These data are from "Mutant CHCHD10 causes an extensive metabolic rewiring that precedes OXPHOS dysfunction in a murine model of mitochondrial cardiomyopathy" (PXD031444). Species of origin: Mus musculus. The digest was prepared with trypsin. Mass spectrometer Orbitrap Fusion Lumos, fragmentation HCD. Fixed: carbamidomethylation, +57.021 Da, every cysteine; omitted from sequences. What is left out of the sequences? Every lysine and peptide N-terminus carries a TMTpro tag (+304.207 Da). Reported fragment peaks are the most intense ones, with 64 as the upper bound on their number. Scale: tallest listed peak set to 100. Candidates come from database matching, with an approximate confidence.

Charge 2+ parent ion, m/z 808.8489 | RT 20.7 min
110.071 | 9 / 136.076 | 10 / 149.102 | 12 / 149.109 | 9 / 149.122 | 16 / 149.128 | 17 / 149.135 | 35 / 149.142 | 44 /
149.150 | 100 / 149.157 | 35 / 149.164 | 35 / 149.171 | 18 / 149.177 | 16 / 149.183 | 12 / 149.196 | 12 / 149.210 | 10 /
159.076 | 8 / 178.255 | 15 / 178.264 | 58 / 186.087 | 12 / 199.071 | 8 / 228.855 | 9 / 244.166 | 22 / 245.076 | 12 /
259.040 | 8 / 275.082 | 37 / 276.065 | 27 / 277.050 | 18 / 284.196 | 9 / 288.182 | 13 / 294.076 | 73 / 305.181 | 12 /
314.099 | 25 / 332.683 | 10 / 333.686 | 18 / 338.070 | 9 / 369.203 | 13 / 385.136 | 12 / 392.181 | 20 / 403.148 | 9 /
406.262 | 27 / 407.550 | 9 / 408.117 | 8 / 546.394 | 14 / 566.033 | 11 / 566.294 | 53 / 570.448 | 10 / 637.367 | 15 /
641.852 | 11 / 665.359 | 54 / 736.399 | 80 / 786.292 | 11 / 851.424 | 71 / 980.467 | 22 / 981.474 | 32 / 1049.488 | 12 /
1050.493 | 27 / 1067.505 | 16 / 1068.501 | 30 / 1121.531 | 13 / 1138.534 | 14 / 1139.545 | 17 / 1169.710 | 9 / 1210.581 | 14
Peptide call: TCVADESAANCD
Chance of being right: 0.99
Other possibilities: none
Mods: only the fixed ones
Monoisotopic mass: 1615.6779 Da
Mass error: +3.3 ppm
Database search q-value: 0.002
Protein match: Albumin (Alb, P07724)
Taxon: Mus musculus
Measured neutral mass: 1615.683 Da
Peptide ends: one end was not made by the enzyme
Residues whose order the peaks leave open: C11-D12
Explained peaks: 294.08 (y2); 408.12 (y3); 406.26 (b1); 566.29 (b2); 665.36 (b3); 736.40 (b4); 851.42 (b5); 980.47 (b6); 1067.51 (b7); 1138.53 (b8); 276.07 (y2-H2O); 1049.49 (b7-H2O); 637.37 (a3); 403.15 (internal ADES); 1139.55 (b8 M+1)